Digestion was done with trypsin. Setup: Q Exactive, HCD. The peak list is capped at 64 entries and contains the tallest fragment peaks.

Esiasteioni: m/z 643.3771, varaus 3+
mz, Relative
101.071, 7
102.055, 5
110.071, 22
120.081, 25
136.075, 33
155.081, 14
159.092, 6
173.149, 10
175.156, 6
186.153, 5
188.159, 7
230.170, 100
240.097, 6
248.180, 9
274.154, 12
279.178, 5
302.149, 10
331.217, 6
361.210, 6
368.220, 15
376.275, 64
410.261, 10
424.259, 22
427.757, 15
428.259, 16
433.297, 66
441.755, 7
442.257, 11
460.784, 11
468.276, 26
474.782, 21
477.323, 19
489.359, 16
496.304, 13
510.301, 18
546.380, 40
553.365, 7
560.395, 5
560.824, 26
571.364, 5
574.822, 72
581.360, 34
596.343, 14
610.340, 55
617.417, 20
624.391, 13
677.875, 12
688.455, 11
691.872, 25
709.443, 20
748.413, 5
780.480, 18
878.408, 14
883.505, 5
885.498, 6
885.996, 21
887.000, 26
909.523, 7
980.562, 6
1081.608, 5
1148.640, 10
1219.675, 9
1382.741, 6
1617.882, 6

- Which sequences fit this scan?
  (+229.16)-MK(+229.16)ETAEAYLGK(+229.16) (confidence 0.99)

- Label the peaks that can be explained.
  y1 = 376.275, y2 = 433.297, y3 = 546.380, y4 = 709.443, y5 = 780.480, y6 = 909.523, y7 = 980.562, y8 = 1081.608, b1 = 361.210, b3++ = 424.259, b4++ = 474.782, b5++ = 510.301, b6 = 1148.640, b6++ = 574.822, b7 = 1219.675, b7++ = 610.340, b8 = 1382.741, b8++ = 691.872, b9++ = 748.413, immonium E = 102.055, immonium Y = 136.075, tag ion = 230.170

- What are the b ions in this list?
  b1, b3, b4, b5, b6, b7, b8 and b9.

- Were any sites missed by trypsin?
  1, located after K2.

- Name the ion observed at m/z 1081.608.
  That peak, m/z 1081.608, is y8: the last 8 residues (TAEAYLGK), charge 1+.

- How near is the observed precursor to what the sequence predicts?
  The error is +1.9 ppm relative to the theoretical m/z of 643.3758.